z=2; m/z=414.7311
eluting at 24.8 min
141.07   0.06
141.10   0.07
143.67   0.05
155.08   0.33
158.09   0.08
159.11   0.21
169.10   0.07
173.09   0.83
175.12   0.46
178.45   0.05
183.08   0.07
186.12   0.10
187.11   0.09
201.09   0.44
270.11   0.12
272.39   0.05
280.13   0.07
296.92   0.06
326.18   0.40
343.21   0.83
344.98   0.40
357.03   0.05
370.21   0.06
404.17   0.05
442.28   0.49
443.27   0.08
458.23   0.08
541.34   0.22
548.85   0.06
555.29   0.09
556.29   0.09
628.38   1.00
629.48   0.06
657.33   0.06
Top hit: AESVVPAR - 0.99
Modified residues: none | Monoisotopic mass: 827.4501 Da | Error: -3.0 ppm | Intensity explained: 75% | Backbone bonds with an ion: 5 of 7 | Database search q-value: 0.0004 | From protein: Diphosphomevalonate decarboxylase (MVD, P53602) | Protein's organism: Homo sapiens | Measured neutral mass: 827.448 Da
Annotation:
internal PA-CO: 141.10
y1-NH3: 158.09
internal SV-CO: 159.11
internal PA: 169.10
a2: 173.09
y1: 175.12
b2-H2O: 183.08
internal SV: 187.11
b2: 201.09
b3-H2O: 270.11
y3-NH3: 326.18
y3: 343.21
y7-H2O(2+): 370.21
y4: 442.28
y5: 541.34
y6: 628.38

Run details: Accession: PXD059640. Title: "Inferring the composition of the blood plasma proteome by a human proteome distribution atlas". Source organism: Homo sapiens. Digestion protease: trypsin. Note that the data were acquired on Q Exactive with HCD fragmentation.